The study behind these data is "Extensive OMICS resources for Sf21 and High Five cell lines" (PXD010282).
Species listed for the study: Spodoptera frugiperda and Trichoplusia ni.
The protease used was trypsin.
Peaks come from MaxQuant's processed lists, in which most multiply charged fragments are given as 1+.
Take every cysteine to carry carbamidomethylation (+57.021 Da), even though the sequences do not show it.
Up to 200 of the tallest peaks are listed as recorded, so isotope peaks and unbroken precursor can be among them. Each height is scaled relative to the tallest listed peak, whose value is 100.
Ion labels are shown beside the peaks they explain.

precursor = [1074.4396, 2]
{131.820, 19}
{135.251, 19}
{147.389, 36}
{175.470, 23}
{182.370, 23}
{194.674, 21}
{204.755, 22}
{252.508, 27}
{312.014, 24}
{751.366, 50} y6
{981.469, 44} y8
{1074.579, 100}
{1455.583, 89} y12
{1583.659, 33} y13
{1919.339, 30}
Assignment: DFTNSQDDEDMVNMSLMR (prob. 60%)